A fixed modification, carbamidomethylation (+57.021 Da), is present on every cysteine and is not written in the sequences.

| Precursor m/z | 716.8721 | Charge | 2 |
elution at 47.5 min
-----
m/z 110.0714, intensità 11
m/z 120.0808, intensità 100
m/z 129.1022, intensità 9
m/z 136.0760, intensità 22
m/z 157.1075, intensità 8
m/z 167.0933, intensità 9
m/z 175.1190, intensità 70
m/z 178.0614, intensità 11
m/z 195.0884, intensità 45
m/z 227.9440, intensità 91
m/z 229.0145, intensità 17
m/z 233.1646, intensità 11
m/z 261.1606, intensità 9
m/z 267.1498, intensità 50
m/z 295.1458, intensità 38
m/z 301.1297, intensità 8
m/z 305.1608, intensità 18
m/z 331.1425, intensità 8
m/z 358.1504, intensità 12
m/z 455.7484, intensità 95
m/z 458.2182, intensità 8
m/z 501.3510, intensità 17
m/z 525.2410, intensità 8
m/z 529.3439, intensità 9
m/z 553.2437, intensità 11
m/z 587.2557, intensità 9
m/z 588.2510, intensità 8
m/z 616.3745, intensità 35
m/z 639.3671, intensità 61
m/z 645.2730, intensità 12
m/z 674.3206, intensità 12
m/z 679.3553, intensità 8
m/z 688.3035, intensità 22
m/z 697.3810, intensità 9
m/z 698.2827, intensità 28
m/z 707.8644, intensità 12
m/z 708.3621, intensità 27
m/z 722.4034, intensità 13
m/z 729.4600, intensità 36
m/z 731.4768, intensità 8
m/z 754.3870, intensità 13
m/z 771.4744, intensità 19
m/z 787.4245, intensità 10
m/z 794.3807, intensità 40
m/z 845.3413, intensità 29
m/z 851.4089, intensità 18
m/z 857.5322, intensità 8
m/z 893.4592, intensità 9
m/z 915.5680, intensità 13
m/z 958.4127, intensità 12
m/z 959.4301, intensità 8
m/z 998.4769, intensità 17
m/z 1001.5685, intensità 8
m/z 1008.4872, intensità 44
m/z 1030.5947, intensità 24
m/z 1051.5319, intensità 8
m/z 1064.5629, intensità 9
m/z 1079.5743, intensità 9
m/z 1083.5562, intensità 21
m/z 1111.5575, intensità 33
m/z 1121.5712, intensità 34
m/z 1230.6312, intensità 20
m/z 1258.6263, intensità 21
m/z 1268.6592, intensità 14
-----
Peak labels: 175.12: y1; 639.37: y5; 754.39: y6; 455.75: y7²⁺; 295.15: b2; 679.36: b5; 794.38: b6; 851.41: b7; 998.48: b8; 1111.56: b9; 1258.63: b10; 157.11: y1-H2O; 305.16: y2-NH3; 893.46: y7-NH3; 1008.49: y8-NH3; 1121.57: y9-NH3; 1268.66: y10-NH3; 267.15: a2; 1083.56: a9; 1230.63: a10; 707.86: p-H2O²⁺; 708.36: p-NH3²⁺; 233.16: int. FI-CO; 261.16: int. FI; 120.08: imm F
Candidates:
1. FFIDRDGFLFR - 0.95
Modified residues: none
Molecular formula: C70H97N17O16
Neutral mass: 1431.730 Da
Residues whose order the peaks leave open: I3-D4

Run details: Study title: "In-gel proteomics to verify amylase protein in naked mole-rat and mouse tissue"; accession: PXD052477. Organisms in this study: Mus musculus and Heterocephalus glaber. Sample details: extract: in-gel tryptic digest. Digestion: trypsin. Mass spectrometer Orbitrap Exploris 480, fragmentation HCD.